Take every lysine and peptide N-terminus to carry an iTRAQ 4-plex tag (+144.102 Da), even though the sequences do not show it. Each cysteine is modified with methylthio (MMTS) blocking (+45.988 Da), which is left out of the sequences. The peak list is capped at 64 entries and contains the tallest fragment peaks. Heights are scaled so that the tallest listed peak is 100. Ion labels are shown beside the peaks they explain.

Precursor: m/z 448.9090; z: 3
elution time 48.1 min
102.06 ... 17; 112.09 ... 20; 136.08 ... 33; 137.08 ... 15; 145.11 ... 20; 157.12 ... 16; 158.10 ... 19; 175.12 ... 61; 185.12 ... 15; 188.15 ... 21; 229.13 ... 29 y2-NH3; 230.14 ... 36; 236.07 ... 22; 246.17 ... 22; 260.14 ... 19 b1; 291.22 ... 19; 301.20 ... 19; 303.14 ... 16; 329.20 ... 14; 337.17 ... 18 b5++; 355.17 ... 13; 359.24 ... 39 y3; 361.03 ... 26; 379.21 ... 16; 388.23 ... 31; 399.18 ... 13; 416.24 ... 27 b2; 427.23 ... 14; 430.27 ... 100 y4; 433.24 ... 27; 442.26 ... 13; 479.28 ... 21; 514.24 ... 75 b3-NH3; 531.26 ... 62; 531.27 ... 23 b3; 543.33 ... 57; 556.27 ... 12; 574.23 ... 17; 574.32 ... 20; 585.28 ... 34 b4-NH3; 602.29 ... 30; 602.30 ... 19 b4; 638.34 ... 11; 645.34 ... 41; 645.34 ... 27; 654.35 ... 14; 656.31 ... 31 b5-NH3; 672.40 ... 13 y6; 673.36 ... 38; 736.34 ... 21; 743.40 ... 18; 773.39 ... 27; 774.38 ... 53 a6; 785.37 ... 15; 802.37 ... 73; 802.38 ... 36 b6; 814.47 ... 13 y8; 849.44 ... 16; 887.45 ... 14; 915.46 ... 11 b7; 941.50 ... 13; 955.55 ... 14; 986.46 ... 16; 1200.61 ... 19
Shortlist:
1. DRDAAEIALAR, 99%
Theoretical neutral mass: 1343.7279 Da | Cleavages seen: 8 of 10 | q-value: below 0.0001 | Organism: Acidithiobacillus ferrooxidans | Neutral mass: 1343.705 Da | Order not fixed by the main ion series: L9-R11

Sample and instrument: Species sampled: Acidithiobacillus ferrooxidans ATCC 53993. Experimental condition: strain: ATCC 53993; material: cells; itraq mix: control (114), adapted to 100 mM CdSO4 (115), 60 min shock in 75 mM CdSO4 (116). Proteolytic enzyme: trypsin. Analysis was carried out on TripleTOF 5600.